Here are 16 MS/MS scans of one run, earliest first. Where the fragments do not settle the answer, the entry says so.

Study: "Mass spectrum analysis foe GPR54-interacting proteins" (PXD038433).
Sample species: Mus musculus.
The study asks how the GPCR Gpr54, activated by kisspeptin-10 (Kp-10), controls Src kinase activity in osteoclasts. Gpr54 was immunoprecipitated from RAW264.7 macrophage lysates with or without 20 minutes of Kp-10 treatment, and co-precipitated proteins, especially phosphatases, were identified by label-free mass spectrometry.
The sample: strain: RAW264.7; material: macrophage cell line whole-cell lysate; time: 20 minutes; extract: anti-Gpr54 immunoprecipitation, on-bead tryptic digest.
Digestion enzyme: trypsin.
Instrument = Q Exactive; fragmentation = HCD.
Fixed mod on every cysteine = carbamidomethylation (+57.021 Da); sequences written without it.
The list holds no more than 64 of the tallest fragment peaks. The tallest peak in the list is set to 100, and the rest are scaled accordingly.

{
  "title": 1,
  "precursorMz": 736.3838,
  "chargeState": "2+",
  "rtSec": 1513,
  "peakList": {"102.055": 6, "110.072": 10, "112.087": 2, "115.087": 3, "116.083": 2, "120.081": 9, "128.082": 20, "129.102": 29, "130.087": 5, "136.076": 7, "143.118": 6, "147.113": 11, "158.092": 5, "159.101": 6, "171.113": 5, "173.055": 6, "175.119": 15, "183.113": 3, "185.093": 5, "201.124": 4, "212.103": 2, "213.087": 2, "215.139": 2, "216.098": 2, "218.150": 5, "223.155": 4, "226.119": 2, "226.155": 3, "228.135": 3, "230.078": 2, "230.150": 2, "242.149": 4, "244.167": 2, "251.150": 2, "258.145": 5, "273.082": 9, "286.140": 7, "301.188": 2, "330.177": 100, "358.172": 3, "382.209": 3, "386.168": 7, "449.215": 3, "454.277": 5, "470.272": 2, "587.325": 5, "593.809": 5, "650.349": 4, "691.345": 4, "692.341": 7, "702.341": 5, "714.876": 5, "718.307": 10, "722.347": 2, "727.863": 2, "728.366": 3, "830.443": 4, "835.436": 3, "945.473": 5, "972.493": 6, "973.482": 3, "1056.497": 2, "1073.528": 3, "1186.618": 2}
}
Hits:
1. [Carbamyl]-EILQDKDGLNQR (confidence 90%)
Elemental formula: C60H102N20O23 | Calculated mass: 1470.7427 Da | Precursor error: +7.0 ppm | Explained intensity: 19% | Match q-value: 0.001 | Organism: Mus musculus
Assigned peaks: 102.055 is imm(E); 112.087 is imm(R-17); 158.092 is y1-17; 173.055 is b1; 175.119 is y1; 258.145 is a2; 286.140 is b2; 587.325 is y5; 593.809 is y10^2; 650.349 is y11^2; 702.341 is y6; 727.863 is precursor-17^2; 830.443 is y7; 945.473 is y8; 1056.497 is y9-17; 1073.528 is y9; 1186.618 is y10

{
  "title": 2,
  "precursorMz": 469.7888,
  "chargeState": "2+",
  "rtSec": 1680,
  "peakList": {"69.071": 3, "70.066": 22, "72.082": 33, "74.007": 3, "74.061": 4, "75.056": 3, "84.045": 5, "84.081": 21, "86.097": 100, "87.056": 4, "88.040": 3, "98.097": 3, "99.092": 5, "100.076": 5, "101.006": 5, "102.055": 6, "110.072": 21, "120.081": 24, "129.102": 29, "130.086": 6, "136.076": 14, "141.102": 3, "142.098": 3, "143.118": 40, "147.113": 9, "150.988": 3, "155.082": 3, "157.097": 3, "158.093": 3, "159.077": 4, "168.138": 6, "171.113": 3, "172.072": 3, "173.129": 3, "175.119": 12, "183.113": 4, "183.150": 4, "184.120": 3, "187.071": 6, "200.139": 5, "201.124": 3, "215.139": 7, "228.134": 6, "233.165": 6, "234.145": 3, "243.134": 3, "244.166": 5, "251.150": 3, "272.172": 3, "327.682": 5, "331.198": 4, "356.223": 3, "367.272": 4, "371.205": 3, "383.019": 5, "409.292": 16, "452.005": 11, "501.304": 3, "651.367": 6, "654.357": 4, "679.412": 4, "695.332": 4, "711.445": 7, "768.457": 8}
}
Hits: not identified

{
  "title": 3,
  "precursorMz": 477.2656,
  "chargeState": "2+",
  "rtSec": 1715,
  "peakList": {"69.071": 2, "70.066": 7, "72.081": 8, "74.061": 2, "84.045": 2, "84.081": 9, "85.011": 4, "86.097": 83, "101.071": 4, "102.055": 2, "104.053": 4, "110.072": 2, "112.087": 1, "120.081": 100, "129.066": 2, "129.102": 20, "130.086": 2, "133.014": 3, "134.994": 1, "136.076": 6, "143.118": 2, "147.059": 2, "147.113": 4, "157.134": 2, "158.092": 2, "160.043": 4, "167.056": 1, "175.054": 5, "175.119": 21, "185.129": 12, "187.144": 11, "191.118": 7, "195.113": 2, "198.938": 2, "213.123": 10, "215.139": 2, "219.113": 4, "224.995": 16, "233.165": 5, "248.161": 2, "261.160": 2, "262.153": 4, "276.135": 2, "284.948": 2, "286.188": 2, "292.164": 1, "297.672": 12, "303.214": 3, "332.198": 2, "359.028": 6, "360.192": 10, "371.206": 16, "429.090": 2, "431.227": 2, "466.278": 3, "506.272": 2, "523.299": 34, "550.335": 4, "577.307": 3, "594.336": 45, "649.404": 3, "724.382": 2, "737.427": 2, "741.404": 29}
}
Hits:
1. [Formyl]-AIFAGYKR (confidence 85%)
Elemental formula: C45H68N12O11 | Calculated mass: 952.5131 Da | Precursor error: +3.8 ppm | Explained intensity: 77% | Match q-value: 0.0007 | Organism: Mus musculus
Assigned peaks: 84.081 is imm(K-17); 86.097 is imm(L/I); 101.071 is int AG-28; 112.087 is imm(R-17); 120.081 is imm(F); 129.066 is int AG; 136.076 is imm(Y); 158.092 is y1-17; 175.119 is y1; 185.129 is a2; 191.118 is int FA-28; 195.113 is b2-18; 213.123 is b2; 219.113 is int FA; 233.165 is int IF-28; 261.160 is int IF; 262.153 is y4^2; 276.135 is int FAG; 286.188 is y2-17; 292.164 is int YK; 297.672 is y5^2; 303.214 is y2; 332.198 is a3; 360.192 is b3; 371.206 is y6^2; 431.227 is b4; 466.278 is y3; 506.272 is y4-17; 523.299 is y4; 577.307 is y5-17; 594.336 is y5; 724.382 is y6-17; 741.404 is y6

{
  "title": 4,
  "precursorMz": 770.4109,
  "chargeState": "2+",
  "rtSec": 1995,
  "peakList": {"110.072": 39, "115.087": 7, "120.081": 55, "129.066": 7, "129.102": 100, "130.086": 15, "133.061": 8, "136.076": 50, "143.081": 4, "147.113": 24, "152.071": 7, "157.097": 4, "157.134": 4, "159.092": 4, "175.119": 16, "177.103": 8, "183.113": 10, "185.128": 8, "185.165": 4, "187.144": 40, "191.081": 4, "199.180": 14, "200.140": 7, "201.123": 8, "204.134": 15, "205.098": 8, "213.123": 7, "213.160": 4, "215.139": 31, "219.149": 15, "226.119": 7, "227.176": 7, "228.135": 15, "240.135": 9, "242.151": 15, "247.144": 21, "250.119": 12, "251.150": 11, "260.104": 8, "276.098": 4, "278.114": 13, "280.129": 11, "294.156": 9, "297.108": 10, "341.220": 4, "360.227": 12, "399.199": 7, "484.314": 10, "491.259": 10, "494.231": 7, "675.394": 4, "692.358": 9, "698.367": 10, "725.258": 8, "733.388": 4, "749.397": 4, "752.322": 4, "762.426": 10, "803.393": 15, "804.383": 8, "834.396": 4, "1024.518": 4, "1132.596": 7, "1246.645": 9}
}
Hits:
1. [Carbamyl]-LHNELQSGTLSLGK (confidence 40%)
Assigned peaks: 110.072 is imm(H); 129.102 is a1; 130.086 is y1-17; 147.113 is y1; 157.097 is b1; 204.134 is y2; 294.156 is b2; 494.231 is int HNEL; 675.394 is y7; 692.358 is y13^2; 762.426 is y8; 1132.596 is y11; 1246.645 is y12

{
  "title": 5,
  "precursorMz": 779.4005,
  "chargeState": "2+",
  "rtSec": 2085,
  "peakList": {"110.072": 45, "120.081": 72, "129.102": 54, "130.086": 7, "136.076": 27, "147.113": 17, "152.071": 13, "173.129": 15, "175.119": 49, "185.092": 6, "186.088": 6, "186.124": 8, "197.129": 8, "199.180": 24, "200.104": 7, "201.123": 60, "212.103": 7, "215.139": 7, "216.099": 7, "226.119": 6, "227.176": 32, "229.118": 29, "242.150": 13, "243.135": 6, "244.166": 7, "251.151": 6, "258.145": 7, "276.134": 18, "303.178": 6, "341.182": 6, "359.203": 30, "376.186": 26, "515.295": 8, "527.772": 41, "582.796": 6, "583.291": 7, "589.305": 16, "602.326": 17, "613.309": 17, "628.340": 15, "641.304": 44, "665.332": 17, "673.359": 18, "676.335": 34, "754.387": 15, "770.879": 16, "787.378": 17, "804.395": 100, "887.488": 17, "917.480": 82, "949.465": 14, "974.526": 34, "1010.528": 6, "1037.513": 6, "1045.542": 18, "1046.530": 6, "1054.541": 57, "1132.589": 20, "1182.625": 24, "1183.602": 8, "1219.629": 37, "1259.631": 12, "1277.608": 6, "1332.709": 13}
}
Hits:
1. [Formyl]-SIFQHIQSAQSQR (confidence 80%)
Assigned peaks: 110.072 is imm(H); 120.081 is imm(F); 175.119 is y1; 200.104 is int AQ; 201.123 is a2; 216.099 is int QS; 229.118 is b2; 242.150 is int IQ; 251.151 is int HI; 276.134 is int FQ; 303.178 is y2; 376.186 is b3; 527.772 is y9^2; 582.796 is y10-18^2; 583.291 is y10-17^2; 589.305 is y5; 613.309 is a5; 641.304 is b5; 665.332 is y11^2; 676.335 is y6; 754.387 is b6; 770.879 is precursor-17^2; 804.395 is y7; 917.480 is y8; 1037.513 is y9-17; 1054.541 is y9

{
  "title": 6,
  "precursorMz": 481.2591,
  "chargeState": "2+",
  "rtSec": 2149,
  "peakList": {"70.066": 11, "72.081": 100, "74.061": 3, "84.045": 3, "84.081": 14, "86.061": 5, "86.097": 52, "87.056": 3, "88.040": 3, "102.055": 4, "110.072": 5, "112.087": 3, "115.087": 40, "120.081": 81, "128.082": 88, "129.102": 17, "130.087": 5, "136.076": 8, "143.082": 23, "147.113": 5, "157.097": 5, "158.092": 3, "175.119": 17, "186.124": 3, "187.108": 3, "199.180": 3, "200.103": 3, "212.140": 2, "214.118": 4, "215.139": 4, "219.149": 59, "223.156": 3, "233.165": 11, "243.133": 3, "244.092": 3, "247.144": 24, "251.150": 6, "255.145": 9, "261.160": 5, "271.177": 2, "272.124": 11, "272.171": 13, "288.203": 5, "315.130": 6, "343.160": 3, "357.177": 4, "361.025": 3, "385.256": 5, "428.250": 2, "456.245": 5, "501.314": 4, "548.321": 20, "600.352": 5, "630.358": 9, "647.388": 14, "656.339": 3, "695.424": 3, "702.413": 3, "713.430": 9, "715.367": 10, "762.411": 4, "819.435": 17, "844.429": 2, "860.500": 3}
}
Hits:
1. [Carbamyl]-VGDVYIPR (confidence 90%)
Elemental formula: C43H68N12O13 | Calculated mass: 960.5029 Da | Precursor error: +0.8 ppm | Explained intensity: 46% | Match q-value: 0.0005 | Organism: Mus musculus
Assigned peaks: 70.066 is imm(P); 72.081 is imm(V); 86.097 is imm(L/I); 88.040 is imm(D); 112.087 is imm(R-17); 115.087 is a1; 136.076 is imm(Y); 143.082 is b1; 158.092 is y1-17; 175.119 is y1; 200.103 is b2; 255.145 is y2-17; 272.124 is int GDV; 272.171 is y2; 315.130 is b3; 385.256 is y3; 548.321 is y4; 630.358 is y5-17; 647.388 is y5; 762.411 is y6; 819.435 is y7

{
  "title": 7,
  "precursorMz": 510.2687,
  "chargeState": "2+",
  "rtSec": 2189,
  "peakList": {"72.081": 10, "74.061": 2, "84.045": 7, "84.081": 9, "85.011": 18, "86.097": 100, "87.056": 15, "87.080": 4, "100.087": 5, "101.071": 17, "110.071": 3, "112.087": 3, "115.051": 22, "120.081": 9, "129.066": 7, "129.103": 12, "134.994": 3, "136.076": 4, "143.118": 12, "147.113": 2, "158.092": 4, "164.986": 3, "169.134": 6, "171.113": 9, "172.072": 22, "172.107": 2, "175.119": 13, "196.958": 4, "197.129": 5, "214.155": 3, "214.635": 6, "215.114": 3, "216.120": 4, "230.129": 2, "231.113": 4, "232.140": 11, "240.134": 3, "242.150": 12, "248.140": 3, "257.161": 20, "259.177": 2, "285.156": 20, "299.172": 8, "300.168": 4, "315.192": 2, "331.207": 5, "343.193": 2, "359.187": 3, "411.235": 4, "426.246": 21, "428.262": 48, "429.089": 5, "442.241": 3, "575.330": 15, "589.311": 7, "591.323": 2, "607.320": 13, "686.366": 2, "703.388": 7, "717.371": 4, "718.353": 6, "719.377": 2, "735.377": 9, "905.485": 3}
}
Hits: not identified

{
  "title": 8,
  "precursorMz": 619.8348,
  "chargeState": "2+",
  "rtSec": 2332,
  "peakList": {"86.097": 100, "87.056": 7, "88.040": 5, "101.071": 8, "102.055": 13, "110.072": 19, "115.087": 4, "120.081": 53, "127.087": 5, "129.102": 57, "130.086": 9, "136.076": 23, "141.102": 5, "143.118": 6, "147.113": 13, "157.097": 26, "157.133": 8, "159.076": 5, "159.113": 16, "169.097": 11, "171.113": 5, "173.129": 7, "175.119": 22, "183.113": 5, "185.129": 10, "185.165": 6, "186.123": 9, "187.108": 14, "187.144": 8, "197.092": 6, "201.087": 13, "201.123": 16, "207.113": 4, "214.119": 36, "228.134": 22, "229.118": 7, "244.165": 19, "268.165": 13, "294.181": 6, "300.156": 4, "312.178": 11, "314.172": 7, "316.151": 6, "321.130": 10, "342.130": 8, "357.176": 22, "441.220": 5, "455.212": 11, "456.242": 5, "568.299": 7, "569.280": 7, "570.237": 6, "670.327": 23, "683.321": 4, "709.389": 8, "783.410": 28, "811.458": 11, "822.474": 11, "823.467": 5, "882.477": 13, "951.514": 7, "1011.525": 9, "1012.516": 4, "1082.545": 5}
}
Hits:
1. [Carbamyl]-LAEVLTQEHR (confidence 85%)
Elemental formula: C52H87N17O18 | Calculated mass: 1237.6415 Da | Precursor error: +10.9 ppm | Explained intensity: 50% | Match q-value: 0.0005 | Organism: Mus musculus
Assigned peaks: 86.097 is imm(L/I); 101.071 is imm(Q); 102.055 is imm(E); 110.072 is imm(H); 129.102 is a1; 157.097 is b1; 175.119 is y1; 201.087 is int AE; 201.123 is int EV-28; 228.134 is b2; 229.118 is int EV; 300.156 is int AEV; 312.178 is y2; 357.176 is b3; 441.220 is y3; 456.242 is b4; 569.280 is y4; 670.327 is y5; 783.410 is y6; 882.477 is y7; 1011.525 is y8

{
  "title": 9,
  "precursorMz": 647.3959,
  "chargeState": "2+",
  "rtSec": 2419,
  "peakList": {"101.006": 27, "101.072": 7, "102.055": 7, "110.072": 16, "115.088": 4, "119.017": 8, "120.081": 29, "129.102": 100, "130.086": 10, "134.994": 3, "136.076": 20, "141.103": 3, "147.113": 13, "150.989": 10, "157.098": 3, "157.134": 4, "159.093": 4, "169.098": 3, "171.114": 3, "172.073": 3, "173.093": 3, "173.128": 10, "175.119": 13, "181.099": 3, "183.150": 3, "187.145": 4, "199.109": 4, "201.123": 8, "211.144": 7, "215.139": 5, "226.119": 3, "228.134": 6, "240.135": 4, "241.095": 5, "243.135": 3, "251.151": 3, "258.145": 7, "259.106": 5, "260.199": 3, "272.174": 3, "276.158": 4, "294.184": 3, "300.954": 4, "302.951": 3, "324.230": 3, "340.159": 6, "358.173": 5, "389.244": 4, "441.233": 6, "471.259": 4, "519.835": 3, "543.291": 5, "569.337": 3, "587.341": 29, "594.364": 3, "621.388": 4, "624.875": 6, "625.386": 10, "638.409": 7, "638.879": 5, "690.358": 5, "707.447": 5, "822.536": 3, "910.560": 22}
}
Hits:
1. [Formyl]-GGLKPLIPTLEK (confidence 85%)
2. GGLK[Formyl]PLIPTLEK (confidence 5%)
The peaks do not settle the modification site.
Elemental formula: C60H104N14O17 | Calculated mass: 1292.7704 Da | Precursor error: +5.3 ppm | Explained intensity: 43% | Organism: Mus musculus
Assigned peaks for the first candidate: 102.055 is imm(E); 129.102 is y1-18; 130.086 is y1-17; 147.113 is y1; 228.134 is a3; 258.145 is y2-18; 276.158 is y2; 324.230 is int PLI; 389.244 is y3; 441.233 is int PTLE; 519.835 is y9^2; 569.337 is y5-18; 587.341 is y5; 594.364 is b6; 638.879 is precursor-17^2; 707.447 is b7; 910.560 is y8

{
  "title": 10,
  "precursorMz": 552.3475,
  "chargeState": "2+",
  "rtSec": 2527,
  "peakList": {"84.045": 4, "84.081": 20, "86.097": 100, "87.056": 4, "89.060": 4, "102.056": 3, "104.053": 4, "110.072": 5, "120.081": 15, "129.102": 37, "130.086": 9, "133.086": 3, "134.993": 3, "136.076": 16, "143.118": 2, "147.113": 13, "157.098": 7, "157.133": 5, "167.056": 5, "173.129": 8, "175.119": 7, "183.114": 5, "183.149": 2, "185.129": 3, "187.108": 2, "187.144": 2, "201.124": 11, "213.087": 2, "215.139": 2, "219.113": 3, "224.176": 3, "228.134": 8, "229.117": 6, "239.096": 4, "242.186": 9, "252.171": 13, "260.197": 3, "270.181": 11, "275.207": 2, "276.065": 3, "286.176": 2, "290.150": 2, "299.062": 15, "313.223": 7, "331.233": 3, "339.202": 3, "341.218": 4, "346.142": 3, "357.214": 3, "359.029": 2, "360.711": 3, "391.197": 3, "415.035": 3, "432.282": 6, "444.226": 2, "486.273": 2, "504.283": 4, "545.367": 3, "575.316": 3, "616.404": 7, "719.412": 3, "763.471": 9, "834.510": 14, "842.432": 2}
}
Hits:
1. [Formyl]-KIAFAITAIK (confidence 75%)
2. K[Formyl]IAFAITAIK (confidence 15%)
The peaks do not settle the modification site.
Assigned peaks for the first candidate: 84.081 is imm(K-17); 86.097 is imm(L/I); 120.081 is imm(F); 129.102 is a1; 130.086 is y1-17; 147.113 is y1; 157.098 is b1; 157.133 is int IA-28; 185.129 is int IA; 187.144 is int IT-28; 215.139 is int IT; 219.113 is int AF; 242.186 is a2; 252.171 is b2-18; 260.197 is y2; 270.181 is b2; 286.176 is int AIT; 290.150 is int AFA; 313.223 is a3; 331.233 is y3; 341.218 is b3; 357.214 is int AITA; 432.282 is y4; 545.367 is y5; 616.404 is y6; 763.471 is y7; 834.510 is y8

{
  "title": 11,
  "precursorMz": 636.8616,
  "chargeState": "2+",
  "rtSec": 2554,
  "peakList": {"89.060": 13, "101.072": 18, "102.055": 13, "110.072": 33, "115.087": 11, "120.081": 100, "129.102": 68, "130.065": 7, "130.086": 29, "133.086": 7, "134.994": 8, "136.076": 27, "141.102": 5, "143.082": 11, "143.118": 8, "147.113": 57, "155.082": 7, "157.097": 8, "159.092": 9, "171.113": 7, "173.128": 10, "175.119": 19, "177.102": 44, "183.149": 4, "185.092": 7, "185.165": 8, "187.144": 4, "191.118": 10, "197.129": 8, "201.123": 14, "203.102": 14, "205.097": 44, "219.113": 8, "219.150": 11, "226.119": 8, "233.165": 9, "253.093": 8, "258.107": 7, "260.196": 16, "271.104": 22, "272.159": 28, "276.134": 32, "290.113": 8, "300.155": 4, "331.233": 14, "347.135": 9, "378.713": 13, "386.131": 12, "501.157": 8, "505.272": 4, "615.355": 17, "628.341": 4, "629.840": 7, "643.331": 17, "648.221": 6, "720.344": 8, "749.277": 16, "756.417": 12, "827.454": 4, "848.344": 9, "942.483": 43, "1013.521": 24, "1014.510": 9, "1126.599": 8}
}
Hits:
1. [Carbamyl]-VRMNVLADALK (confidence 30%)
Assigned peaks: 115.087 is a1; 129.102 is y1-18; 130.086 is y1-17; 143.082 is b1; 147.113 is y1; 258.107 is int ADA; 260.196 is y2; 300.155 is int LAD; 331.233 is y3; 378.713 is b6^2; 628.341 is precursor-17^2; 643.331 is b5; 756.417 is b6; 827.454 is b7; 942.483 is b8; 1013.521 is b9; 1126.599 is b10

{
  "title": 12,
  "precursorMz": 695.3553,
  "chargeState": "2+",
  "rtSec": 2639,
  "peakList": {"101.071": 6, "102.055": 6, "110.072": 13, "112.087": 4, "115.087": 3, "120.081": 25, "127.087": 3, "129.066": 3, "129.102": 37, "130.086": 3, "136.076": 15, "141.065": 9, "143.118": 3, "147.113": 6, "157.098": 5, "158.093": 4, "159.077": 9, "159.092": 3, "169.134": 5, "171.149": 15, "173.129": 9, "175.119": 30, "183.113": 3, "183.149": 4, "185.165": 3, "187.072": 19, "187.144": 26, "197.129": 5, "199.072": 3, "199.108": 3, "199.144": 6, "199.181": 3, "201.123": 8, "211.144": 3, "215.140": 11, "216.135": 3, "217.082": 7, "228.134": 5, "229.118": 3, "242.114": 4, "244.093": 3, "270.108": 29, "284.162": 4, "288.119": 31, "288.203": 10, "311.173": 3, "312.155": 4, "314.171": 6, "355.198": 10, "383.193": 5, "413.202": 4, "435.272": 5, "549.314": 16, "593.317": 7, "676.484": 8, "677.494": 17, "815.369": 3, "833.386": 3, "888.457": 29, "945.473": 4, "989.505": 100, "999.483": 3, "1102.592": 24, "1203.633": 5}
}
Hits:
1. ADTLTD[Dehydrated]EINFLR (confidence 75%)
2. ADTLTDE[Dehydrated]INFLR (confidence 10%)
The peaks do not settle the modification site.
Assigned peaks for the first candidate: 102.055 is imm(E); 112.087 is imm(R-17); 120.081 is imm(F); 158.093 is y1-17; 159.077 is a2; 175.119 is y1; 187.072 is b2; 187.144 is int TL-28; 197.129 is int TL-18; 199.072 is int TD[Dehydrated]; 215.140 is int TL; 217.082 is int DT; 228.134 is int IN; 270.108 is b3-18; 288.119 is b3; 288.203 is y2; 312.155 is int LTD[Dehydrated]; 383.193 is b4-18; 413.202 is int TLTD[Dehydrated]; 435.272 is y3; 549.314 is y4; 593.317 is y10-18^2; 888.457 is y7; 989.505 is y8; 1102.592 is y9; 1203.633 is y10

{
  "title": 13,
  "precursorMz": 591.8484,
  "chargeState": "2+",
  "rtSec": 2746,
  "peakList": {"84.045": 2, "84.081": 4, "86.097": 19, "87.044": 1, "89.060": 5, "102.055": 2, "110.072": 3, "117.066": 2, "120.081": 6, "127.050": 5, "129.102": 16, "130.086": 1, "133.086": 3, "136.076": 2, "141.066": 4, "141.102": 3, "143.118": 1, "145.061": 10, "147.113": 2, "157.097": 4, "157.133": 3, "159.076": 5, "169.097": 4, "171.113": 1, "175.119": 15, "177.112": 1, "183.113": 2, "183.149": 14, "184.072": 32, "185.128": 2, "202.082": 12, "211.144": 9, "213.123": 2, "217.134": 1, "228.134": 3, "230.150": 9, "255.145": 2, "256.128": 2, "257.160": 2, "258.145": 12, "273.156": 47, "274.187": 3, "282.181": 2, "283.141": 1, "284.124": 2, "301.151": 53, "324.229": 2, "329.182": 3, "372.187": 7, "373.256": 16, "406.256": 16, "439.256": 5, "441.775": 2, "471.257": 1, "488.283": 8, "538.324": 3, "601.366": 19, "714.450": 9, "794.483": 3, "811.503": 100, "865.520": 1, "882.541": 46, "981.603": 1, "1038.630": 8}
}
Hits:
1. [Carbamyl]-TGVAPIIDVVR (confidence 90%)
Elemental formula: C52H91N15O16 | Calculated mass: 1181.6768 Da | Precursor error: +4.6 ppm | Explained intensity: 85% | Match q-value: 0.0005 | Organism: Mus musculus
Assigned peaks: 86.097 is imm(L/I); 117.066 is a1; 129.102 is int GV-28; 141.102 is int AP-28; 143.118 is int VA-28; 145.061 is b1; 157.097 is int GV; 169.097 is int AP; 171.113 is int VA; 175.119 is y1; 183.149 is int PI-28; 184.072 is b2-18; 202.082 is b2; 211.144 is int PI; 228.134 is int GVA; 257.160 is y2-17; 273.156 is a3; 274.187 is y2; 282.181 is int API; 283.141 is b3-18; 301.151 is b3; 324.229 is int PII; 372.187 is b4; 373.256 is y3; 406.256 is y7^2; 439.256 is int PIID; 441.775 is y8^2; 471.257 is y4-17; 488.283 is y4; 538.324 is int PIIDV; 601.366 is y5; 714.450 is y6; 794.483 is y7-17; 811.503 is y7; 865.520 is y8-17; 882.541 is y8; 981.603 is y9; 1038.630 is y10

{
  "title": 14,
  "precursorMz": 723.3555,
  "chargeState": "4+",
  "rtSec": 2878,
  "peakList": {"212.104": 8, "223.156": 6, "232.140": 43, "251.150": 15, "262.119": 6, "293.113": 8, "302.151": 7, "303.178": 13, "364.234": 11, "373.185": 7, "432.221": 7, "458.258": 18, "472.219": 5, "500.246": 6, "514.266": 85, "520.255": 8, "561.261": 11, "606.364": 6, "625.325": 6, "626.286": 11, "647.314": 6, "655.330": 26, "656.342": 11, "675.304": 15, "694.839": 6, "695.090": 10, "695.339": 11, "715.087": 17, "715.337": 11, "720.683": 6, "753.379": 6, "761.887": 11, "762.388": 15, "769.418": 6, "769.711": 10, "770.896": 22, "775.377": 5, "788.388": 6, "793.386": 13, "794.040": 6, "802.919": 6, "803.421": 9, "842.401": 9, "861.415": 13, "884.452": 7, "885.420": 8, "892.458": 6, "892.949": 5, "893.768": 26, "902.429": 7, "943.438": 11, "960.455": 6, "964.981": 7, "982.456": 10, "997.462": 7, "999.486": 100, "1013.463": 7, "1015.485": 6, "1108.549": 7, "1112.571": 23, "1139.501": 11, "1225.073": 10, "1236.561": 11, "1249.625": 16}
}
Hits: unknown

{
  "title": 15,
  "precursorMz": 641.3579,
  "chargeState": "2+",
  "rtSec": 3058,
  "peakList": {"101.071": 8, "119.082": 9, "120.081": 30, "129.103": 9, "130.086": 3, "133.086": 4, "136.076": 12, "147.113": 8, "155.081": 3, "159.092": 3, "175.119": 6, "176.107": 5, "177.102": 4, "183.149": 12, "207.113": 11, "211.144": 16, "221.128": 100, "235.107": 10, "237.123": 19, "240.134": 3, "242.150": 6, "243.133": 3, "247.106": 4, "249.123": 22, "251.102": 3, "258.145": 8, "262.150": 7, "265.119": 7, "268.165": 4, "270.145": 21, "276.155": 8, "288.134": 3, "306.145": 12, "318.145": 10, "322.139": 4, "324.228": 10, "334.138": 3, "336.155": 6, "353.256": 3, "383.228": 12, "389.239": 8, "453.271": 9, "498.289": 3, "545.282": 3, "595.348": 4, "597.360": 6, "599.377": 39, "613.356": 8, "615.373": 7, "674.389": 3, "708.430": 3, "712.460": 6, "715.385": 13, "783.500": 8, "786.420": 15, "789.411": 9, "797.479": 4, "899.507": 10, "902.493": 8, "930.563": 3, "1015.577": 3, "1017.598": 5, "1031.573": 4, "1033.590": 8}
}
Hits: unidentified

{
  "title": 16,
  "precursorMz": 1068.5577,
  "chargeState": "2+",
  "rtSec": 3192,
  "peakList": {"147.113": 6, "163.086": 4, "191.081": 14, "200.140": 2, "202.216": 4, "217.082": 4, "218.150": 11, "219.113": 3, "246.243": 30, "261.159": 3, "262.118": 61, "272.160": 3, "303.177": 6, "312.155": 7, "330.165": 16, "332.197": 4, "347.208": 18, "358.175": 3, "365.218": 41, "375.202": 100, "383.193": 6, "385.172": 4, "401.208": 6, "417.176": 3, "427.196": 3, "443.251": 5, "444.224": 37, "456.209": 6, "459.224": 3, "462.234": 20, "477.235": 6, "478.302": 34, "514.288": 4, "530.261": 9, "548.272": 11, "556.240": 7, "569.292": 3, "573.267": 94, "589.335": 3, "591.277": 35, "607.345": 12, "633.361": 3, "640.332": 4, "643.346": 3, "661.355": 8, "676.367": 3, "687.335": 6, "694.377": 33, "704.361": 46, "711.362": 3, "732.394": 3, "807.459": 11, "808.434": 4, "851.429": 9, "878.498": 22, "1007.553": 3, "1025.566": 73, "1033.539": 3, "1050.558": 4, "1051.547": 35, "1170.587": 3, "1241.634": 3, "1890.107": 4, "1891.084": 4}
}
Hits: unassigned